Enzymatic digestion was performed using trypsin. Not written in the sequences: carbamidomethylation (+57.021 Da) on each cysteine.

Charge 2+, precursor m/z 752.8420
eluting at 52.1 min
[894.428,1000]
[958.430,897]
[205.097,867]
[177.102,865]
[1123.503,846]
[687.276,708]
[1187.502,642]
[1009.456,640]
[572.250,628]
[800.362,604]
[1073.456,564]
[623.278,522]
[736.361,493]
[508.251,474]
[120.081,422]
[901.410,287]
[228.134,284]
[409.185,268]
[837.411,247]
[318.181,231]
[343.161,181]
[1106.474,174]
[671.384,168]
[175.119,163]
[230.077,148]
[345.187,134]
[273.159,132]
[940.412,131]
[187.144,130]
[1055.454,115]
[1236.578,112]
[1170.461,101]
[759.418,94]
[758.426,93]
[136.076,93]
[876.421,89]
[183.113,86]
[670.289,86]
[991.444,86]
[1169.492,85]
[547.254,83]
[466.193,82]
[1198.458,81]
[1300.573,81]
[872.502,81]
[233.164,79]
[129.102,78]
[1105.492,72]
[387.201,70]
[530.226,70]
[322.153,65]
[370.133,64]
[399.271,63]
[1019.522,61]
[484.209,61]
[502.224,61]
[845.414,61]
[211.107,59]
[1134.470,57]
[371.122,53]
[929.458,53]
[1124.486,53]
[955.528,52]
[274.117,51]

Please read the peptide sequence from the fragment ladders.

Taking the precursor at m/z 752.8420 with its charge of 2+, we get a neutral mass of 1503.669 Da.

y ladder as read from the C-terminus, with water plus a proton (19.018) as the base:
y1 175.119: +156.101 = R
y2 322.153: +147.034 = M(+15.99)
y3 409.185: +87.032 = S
y4 572.250: +163.065 = Y
y5 687.276: +115.026 = D
y6 800.362: +113.086 = L/I
y7 901.410: +101.048 = T
y8 958.430: +57.020 = G
y9 1073.456: +115.026 = D
y10 1187.502: +114.046 = N
y11 1300.573: +113.071 = L/I
Delta mass, final y ion to intact peptide (MH+): 204.10 = possibly F + G

b fragments, read from the N-terminus, starting with one proton (1.007):
b2 205.097: +204.090 = possibly F + G
b3 318.181: +113.084 = L/I
b5 547.254: +229.073 = possibly D + N

From these steps alone: (204.090 Da)LNDGTLDYSM[+15.9949]R. Any L could be I.

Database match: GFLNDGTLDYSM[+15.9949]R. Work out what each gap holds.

Gap 204.090 -> GF (204.090)
Calculated mass 1503.666 Da; observed 1503.669 Da.

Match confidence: 0.99
Assigned peaks: {"175.119": "y1", "322.153": "y2", "409.185": "y3", "572.250": "y4", "687.276": "y5", "800.362": "y6", "901.410": "y7", "958.430": "y8", "1073.456": "y9", "1187.502": "y10", "1300.573": "y11", "205.097": "b2", "318.181": "b3", "547.254": "b5", "345.187": "y3-CH4SO", "508.251": "y4-CH4SO", "623.278": "y5-CH4SO", "736.361": "y6-CH4SO", "837.411": "y7-CH4SO", "894.428": "y8-CH4SO", "940.412": "y8-H2O", "1009.456": "y9-CH4SO", "1055.454": "y9-H2O", "1123.503": "y10-CH4SO", "1169.492": "y10-H2O", "1236.578": "y11-CH4SO", "530.226": "b5-NH3", "177.102": "a2", "228.134": "int. LN", "230.077": "int. ND", "343.161": "int. LND", "120.081": "imm. F", "136.076": "imm. Y"}